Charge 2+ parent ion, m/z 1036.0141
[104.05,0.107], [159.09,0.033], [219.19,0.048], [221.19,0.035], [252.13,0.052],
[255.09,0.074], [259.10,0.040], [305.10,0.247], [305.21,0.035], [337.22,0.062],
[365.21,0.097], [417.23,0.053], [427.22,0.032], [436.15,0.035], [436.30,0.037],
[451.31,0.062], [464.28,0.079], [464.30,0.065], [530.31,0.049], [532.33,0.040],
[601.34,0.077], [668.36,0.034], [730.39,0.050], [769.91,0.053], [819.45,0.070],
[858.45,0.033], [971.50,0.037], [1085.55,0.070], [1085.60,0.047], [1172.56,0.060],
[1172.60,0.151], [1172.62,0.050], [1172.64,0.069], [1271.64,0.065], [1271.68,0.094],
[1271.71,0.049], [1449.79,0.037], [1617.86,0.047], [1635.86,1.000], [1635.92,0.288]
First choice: [Acetyl]-MMMPPGLVSNLQEALQNR [very strong, 99%]
Chemical formula: C87H147N25O27S3; Theoretical neutral mass: 2070.0060 Da; Mass error: +3.7 ppm; Share of listed intensity explained: 56%; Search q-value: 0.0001; Neutral mass: 2070.014 Da
Fragment annotation:
immonium M: 104.05
b2: 305.10
y3: 417.23
b3: 436.15
y4: 530.31
y5: 601.34
y6: 730.39
y14(2+): 769.91
y7: 858.45
y9: 1085.60
y10: 1172.60
y11: 1271.68
y15-18: 1617.86
y15: 1635.86

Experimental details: This one is from Arachis hypogaea. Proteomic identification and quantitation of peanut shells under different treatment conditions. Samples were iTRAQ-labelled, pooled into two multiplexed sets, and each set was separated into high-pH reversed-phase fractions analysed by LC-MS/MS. Conditions of this sample: run type: fraction series; material: shell; extract: high-pH reversed-phase peptide fraction; itraq channels: mixed treatment conditions. Enzyme: trypsin. Note that the instrument was TripleTOF 5600.